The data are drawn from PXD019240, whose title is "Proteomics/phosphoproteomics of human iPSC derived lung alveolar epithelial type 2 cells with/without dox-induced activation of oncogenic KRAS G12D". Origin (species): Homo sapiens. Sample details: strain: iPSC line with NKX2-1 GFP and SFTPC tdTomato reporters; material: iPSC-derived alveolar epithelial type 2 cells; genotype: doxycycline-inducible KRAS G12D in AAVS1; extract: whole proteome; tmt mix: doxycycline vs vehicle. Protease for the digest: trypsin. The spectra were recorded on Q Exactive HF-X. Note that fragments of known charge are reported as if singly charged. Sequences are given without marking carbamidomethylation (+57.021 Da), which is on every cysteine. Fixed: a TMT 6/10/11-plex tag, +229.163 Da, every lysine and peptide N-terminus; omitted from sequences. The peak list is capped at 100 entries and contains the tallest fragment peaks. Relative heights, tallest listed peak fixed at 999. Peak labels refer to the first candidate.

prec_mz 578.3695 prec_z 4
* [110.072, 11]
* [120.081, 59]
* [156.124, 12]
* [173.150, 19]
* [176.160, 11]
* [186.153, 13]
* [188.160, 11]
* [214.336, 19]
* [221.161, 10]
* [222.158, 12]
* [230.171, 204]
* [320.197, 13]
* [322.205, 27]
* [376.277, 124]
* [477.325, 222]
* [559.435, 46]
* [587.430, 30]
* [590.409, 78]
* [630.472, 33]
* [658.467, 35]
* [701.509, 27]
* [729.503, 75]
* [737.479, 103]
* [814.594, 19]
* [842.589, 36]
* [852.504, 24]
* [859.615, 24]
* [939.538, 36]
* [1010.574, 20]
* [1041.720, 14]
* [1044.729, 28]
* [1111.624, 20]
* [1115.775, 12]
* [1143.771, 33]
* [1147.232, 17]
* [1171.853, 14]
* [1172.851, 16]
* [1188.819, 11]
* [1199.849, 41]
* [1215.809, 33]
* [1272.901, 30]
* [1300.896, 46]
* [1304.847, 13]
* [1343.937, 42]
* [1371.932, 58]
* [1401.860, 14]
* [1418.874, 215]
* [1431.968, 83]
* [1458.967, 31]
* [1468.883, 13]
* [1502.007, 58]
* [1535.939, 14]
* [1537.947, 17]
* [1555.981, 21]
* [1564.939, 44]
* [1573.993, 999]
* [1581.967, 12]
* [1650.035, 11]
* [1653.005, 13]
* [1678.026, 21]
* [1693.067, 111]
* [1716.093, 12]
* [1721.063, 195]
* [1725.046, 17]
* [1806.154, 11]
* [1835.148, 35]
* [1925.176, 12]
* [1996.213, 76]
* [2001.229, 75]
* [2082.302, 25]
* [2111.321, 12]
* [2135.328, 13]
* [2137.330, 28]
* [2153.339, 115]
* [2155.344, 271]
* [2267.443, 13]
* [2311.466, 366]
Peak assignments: y1+ +K 376.277, y2+ +T 477.325, y3+ +I 590.409, y4+ +F 737.479, y5+ +D 852.504, y6+ +S 939.538, y7+ +A 1010.574, y8+ +T 1111.624, y9+ +K 1468.883, y10+ +L 1581.967, y11+ +A 1653.005, b1+ +K 587.430, b2+ +A 658.467, b3+ +A 729.503, b4+ +L 842.589, b5+ +K 1199.849, b6+ +T 1300.896, b7+ +A 1371.932, b8+ +S 1458.967, b9+ +D 1573.993, b10+ +F 1721.063, y10-NH3+ 1564.939, b9-H2O+ 1555.981, a1+ 559.435, a2+ 630.472, a3+ 701.509, a4+ 814.594, a5+ 1171.853, a6+ 1272.901, a7+ 1343.937, a10+ 1693.067, imm(F) 120.081, cleaved tag 230.171, a5+ 13C 1172.851
Rank 1: KAALKTASDFITK
Est. probability: 99%
Chemical formula: C95[13C]16H188N20[15N]4O27
Calculated monoisotopic mass: 2309.4494 Da
Precursor mass error: -0.2 ppm
Intensity explained: 61%
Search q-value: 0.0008
Protein: Gelsolin (GSN, P06396)
Protein positions: 356-368
Protein's organism: Homo sapiens
Precursor neutral mass: 2309.449 Da
Residues whose order the peaks leave open: none